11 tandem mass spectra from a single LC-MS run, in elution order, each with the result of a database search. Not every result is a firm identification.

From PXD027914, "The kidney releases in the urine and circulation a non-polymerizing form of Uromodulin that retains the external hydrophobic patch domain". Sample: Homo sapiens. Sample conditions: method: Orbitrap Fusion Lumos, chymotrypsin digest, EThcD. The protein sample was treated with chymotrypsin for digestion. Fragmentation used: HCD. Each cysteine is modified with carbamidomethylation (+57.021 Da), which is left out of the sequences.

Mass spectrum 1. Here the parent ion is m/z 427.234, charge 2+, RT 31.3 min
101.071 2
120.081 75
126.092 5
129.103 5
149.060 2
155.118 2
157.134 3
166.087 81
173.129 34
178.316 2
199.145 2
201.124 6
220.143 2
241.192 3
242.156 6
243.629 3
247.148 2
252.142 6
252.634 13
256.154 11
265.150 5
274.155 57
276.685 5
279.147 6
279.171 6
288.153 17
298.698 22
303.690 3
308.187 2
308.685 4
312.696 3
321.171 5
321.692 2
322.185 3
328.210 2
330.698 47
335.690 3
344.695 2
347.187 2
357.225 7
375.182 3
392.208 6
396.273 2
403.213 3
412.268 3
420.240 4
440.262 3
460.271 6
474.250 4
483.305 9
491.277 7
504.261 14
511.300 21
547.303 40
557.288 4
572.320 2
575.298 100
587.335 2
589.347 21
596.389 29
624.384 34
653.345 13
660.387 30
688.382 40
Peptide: TVRM(+15.99)ALF (confidence 75%) / other (confidence 25%)
Measured neutral mass: 852.453 Da
Fragment ions: 166.087 -> y1, 279.171 -> y2, 653.345 -> y5, 201.124 -> b2, 357.225 -> b3, 504.261 -> b4, 252.634 -> b4²⁺, 575.298 -> b5, 288.153 -> b5²⁺, 688.382 -> b6, 344.695 -> b6²⁺, 589.347 -> y5-CH4SO, 440.262 -> b4-CH4SO, 243.629 -> b4-H2O²⁺, 511.300 -> b5-CH4SO, 557.288 -> b5-H2O, 279.147 -> b5-H2O²⁺, 624.384 -> b6-CH4SO, 335.690 -> b6-H2O²⁺, 173.129 -> a2, 547.303 -> a5, 660.387 -> a6, 375.182 -> int(RM(+15.99)A), 403.213 -> int(VRM(+15.99)), 474.250 -> int(VRM(+15.99)A), 120.081 -> imm F

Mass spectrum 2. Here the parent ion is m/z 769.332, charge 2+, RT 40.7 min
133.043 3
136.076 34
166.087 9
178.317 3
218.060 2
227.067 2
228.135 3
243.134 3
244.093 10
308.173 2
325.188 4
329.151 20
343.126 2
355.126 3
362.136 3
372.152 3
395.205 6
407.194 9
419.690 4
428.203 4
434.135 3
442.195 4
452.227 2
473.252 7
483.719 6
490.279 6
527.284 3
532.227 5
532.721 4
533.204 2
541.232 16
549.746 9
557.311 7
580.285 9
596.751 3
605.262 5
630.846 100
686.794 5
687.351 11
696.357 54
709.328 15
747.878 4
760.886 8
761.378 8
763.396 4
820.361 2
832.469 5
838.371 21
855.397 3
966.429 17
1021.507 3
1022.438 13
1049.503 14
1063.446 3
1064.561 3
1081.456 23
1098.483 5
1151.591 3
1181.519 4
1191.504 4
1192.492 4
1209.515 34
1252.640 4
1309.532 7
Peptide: SGLHGQEEQDQYF (confidence 99%)
Calculated monoisotopic mass: 1536.6481 Da | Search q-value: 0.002 | Measured neutral mass: 1536.649 Da
Fragment ions: 166.087 -> y1, 329.151 -> y2, 395.205 -> b4, 452.227 -> b5, 580.285 -> b6, 709.328 -> b7, 838.371 -> b8, 419.690 -> b8²⁺, 966.429 -> b9, 483.719 -> b9²⁺, 1081.456 -> b10, 541.232 -> b10²⁺, 1209.515 -> b11, 605.262 -> b11²⁺, 686.794 -> b12²⁺, 820.361 -> b8-H2O, 1063.446 -> b10-H2O, 532.227 -> b10-H2O²⁺, 532.721 -> b10-NH3²⁺, 1191.504 -> b11-H2O, 1192.492 -> b11-NH3, 596.751 -> b11-NH3²⁺, 1181.519 -> a11, 244.093 -> int(QD), 308.173 -> int(GLH), 372.152 -> int(QDQ), 136.076 -> imm Y

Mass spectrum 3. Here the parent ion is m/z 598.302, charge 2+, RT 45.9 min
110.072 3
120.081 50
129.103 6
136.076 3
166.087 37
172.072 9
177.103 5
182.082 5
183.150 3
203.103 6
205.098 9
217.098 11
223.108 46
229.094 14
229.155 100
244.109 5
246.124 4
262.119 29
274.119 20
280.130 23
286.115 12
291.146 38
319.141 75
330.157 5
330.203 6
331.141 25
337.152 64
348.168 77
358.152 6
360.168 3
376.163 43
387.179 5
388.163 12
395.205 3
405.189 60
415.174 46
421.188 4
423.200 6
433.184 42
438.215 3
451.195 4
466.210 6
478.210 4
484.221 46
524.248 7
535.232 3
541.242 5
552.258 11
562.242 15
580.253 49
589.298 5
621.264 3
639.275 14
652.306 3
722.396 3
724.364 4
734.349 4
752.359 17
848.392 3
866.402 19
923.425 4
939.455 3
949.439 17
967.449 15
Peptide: VDAHTDINTPL (confidence 98%)
Calculated monoisotopic mass: 1194.5881 Da | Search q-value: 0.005 | Measured neutral mass: 1194.589 Da
Fragment ions: 229.155 -> y2, 330.203 -> y3, 423.200 -> b4, 524.248 -> b5, 639.275 -> b6, 752.359 -> b7, 866.402 -> b8, 967.449 -> b9, 405.189 -> b4-H2O, 621.264 -> b6-H2O, 734.349 -> b7-H2O, 848.392 -> b8-H2O, 949.439 -> b9-H2O, 395.205 -> a4, 724.364 -> a7, 939.455 -> a9, 589.298 -> prec-H2O²⁺, 110.072 -> imm H

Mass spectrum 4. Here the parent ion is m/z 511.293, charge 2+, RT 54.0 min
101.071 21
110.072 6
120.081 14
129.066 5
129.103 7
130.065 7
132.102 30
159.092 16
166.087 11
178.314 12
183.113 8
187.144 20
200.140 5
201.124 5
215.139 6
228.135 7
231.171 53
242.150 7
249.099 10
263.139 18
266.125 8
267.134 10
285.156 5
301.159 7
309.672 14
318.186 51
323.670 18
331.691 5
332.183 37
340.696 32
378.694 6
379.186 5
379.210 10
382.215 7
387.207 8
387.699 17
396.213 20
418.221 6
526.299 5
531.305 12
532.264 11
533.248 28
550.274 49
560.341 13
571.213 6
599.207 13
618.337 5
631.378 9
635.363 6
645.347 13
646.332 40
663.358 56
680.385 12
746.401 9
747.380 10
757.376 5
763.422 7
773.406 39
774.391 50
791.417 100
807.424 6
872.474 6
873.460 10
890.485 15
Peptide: QHLGNLQVL (confidence 95%)
Calculated monoisotopic mass: 1020.5716 Da | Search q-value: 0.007 | Measured neutral mass: 1020.571 Da
Fragment ions: 132.102 -> y1, 231.171 -> y2, 266.125 -> b2, 379.210 -> b3, 550.274 -> b5, 663.358 -> b6, 332.183 -> b6²⁺, 791.417 -> b7, 396.213 -> b7²⁺, 890.485 -> b8, 249.099 -> b2-NH3, 418.221 -> b4-H2O, 532.264 -> b5-H2O, 533.248 -> b5-NH3, 645.347 -> b6-H2O, 646.332 -> b6-NH3, 323.670 -> b6-NH3²⁺, 773.406 -> b7-H2O, 774.391 -> b7-NH3, 387.207 -> b7-H2O²⁺, 387.699 -> b7-NH3²⁺, 872.474 -> b8-H2O, 873.460 -> b8-NH3, 101.071 -> a1, 635.363 -> a6, 763.422 -> a7, 200.140 -> int(NL-CO), 228.135 -> int(NL), 242.150 -> int(LQ), 285.156 -> int(LGN), 110.072 -> imm H

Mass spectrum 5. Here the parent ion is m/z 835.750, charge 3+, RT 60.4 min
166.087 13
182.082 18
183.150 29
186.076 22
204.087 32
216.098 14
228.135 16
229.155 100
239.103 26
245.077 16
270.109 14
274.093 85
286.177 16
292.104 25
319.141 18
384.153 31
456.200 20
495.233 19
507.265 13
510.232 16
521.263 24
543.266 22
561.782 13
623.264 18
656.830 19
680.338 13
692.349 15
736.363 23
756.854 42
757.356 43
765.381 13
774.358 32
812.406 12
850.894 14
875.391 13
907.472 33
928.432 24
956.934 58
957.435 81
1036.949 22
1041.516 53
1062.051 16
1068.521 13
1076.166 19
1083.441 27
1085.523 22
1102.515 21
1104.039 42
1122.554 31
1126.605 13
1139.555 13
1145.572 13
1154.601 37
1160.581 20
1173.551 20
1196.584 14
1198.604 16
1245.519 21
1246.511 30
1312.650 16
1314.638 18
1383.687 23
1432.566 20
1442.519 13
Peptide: none found
Measured neutral mass: 2504.228 Da

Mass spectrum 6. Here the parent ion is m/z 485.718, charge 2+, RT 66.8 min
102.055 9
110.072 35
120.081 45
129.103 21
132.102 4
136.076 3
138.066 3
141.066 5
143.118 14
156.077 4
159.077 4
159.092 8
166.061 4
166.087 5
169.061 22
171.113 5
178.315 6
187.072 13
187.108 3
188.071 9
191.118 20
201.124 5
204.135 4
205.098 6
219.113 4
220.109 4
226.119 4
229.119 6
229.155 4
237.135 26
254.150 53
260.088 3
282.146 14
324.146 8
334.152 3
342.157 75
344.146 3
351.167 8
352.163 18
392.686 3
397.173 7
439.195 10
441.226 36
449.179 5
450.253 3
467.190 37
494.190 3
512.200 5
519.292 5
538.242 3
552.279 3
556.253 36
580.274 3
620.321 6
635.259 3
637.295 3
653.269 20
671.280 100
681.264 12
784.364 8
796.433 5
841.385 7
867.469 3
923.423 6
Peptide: EGIDDVHW (confidence 99%)
Calculated monoisotopic mass: 969.4192 Da | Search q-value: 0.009 | Measured neutral mass: 969.421 Da
Fragment ions: 205.098 -> y1, 342.157 -> y2, 441.226 -> y3, 556.253 -> y4, 671.280 -> y5, 784.364 -> y6, 392.686 -> y6²⁺, 841.385 -> y7, 187.072 -> b2, 324.146 -> y2-H2O, 538.242 -> y4-H2O, 653.269 -> y5-H2O, 169.061 -> b2-H2O, 282.146 -> b3-H2O, 397.173 -> b4-H2O, 512.200 -> b5-H2O, 102.055 -> a1, 159.077 -> a2, 143.118 -> int(GI-CO), 171.113 -> int(GI), 201.124 -> int(ID-CO), 229.119 -> int(ID), 237.135 -> int(VH), 344.146 -> int(IDD), 352.163 -> int(DVH), 467.190 -> int(DDVH), 110.072 -> imm H, 159.092 -> imm W

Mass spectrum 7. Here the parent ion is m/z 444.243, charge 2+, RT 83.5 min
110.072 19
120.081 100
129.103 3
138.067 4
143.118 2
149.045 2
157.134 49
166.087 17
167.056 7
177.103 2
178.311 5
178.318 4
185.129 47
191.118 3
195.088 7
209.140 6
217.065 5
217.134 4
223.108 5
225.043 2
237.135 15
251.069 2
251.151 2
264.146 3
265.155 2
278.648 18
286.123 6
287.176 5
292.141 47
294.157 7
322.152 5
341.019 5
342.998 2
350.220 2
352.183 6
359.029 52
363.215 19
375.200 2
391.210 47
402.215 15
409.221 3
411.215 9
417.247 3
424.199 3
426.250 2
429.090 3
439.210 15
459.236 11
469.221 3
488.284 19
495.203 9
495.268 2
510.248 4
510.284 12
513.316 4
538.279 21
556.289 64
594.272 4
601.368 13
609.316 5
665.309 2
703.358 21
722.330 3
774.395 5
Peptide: LAFPGHVF (confidence 99%)
Calculated monoisotopic mass: 886.4701 Da | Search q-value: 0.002 | Measured neutral mass: 886.471 Da
Fragment ions: 166.087 -> y1, 265.155 -> y2, 402.215 -> y3, 459.236 -> y4, 556.289 -> y5, 278.648 -> y5²⁺, 703.358 -> y6, 352.183 -> y6²⁺, 774.395 -> y7, 185.129 -> b2, 157.134 -> a2, 195.088 -> int(GH), 209.140 -> int(HV-CO), 237.135 -> int(HV), 292.141 -> int(PGH), 294.157 -> int(GHV), 391.210 -> int(PGHV), 439.210 -> int(FPGH), 110.072 -> imm H, 120.081 -> imm F

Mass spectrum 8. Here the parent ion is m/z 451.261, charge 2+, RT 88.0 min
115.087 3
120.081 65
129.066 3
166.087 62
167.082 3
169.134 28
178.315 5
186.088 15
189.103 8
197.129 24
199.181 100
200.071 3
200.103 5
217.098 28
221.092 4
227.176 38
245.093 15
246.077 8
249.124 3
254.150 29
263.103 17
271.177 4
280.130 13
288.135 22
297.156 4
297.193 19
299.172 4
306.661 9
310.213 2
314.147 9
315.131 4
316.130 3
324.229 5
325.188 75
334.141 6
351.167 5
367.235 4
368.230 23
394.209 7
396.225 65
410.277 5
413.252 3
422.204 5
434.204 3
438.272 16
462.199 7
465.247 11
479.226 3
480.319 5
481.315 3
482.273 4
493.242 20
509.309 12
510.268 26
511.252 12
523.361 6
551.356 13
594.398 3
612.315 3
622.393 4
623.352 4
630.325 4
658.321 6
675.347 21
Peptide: ILPVGAANF (confidence 90%)
Calculated monoisotopic mass: 900.5069 Da | Measured neutral mass: 900.507 Da
Fragment ions: 166.087 -> y1, 280.130 -> y2, 351.167 -> y3, 422.204 -> y4, 479.226 -> y5, 675.347 -> y7, 227.176 -> b2, 324.229 -> b3, 480.319 -> b5, 551.356 -> b6, 622.393 -> b7, 263.103 -> y2-NH3, 334.141 -> y3-NH3, 462.199 -> y5-NH3, 658.321 -> y7-NH3, 199.181 -> a2, 523.361 -> a6, 594.398 -> a7, 200.103 -> int(GAA), 254.150 -> int(PVG), 299.172 -> int(VGAA), 310.213 -> int(LPV), 314.147 -> int(GAAN), 325.188 -> int(PVGA), 367.235 -> int(LPVG), 396.225 -> int(PVGAA), 510.268 -> int(PVGAAN), 120.081 -> imm F

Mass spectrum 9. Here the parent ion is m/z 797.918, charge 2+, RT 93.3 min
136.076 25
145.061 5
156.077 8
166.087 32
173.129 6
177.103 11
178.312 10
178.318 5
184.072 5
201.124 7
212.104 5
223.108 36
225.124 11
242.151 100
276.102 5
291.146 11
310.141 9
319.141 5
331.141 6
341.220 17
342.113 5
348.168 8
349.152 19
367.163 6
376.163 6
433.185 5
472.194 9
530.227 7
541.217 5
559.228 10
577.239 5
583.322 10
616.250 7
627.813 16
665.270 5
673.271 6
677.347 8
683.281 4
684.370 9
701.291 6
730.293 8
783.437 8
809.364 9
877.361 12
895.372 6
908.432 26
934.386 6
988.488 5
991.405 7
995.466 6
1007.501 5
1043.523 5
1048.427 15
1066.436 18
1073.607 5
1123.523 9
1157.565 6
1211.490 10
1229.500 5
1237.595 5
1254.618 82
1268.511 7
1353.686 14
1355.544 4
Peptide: LQVPNMEVTHVSQL (confidence 99%)
Calculated monoisotopic mass: 1593.8185 Da | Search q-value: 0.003 | Measured neutral mass: 1593.821 Da
Fragment ions: 583.322 -> y5, 684.370 -> y6, 783.437 -> y7, 1043.523 -> y9, 1157.565 -> y10, 1254.618 -> y11, 627.813 -> y11²⁺, 1353.686 -> y12, 677.347 -> y12²⁺, 242.151 -> b2, 341.220 -> b3, 1237.595 -> y11-NH3, 225.124 -> b2-NH3
Likely co-fragmented peptide: GGGFGGGSGGGFGGGYGSGF [z=2] - 166.087 -> y1, 223.108 -> y2, 310.141 -> y3, 319.141 -> b4, 367.163 -> y4, 376.163 -> b5, 433.185 -> b6, 530.227 -> y5, 577.239 -> b8, 701.291 -> y8, 895.372 -> b12, 1066.436 -> b15, 1229.500 -> b16

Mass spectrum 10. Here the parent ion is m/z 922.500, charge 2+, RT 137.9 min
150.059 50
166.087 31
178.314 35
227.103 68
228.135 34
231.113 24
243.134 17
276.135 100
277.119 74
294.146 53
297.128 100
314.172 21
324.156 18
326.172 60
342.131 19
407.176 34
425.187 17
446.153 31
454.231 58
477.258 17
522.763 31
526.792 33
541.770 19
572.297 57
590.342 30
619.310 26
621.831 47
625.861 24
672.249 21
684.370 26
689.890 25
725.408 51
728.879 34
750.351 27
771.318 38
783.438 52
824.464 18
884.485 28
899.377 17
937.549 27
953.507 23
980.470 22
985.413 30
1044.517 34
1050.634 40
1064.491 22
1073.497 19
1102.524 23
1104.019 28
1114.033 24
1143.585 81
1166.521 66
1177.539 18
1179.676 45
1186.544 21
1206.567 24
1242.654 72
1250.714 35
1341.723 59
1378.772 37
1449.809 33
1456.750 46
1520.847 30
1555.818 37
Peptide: VRPGTALELLEAQAATGF (confidence 99%)
Calculated monoisotopic mass: 1842.9840 Da | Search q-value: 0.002 | Measured neutral mass: 1842.985 Da
Fragment ions: 166.087 -> y1, 324.156 -> y3, 824.464 -> b8, 937.549 -> b9, 1050.634 -> b10, 1179.676 -> b11, 590.342 -> b11²⁺, 1250.714 -> b12, 625.861 -> b12²⁺, 1378.772 -> b13, 689.890 -> b13²⁺, 1449.809 -> b14, 725.408 -> b14²⁺, 1520.847 -> b15

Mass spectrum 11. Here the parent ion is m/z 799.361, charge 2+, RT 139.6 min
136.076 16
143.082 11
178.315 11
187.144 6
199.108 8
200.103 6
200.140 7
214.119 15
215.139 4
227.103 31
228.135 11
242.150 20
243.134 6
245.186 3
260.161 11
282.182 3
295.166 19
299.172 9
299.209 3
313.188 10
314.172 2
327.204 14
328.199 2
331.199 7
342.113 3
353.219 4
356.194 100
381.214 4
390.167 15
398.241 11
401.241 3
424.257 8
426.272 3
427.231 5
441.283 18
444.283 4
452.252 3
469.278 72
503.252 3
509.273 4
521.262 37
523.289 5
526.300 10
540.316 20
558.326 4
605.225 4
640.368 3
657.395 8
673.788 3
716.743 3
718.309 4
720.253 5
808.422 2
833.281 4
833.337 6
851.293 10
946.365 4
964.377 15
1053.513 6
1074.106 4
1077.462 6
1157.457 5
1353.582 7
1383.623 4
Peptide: IMDSCDELIPEYL (confidence 90%)
Calculated monoisotopic mass: 1596.7051 Da | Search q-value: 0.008 | Measured neutral mass: 1596.707 Da
Fragment ions: 295.166 -> y2, 521.262 -> y4, 1353.582 -> y11, 851.293 -> b7, 964.377 -> b8, 1077.462 -> b9, 503.252 -> y4-H2O, 833.281 -> b7-H2O, 946.365 -> b8-H2O, 136.076 -> imm Y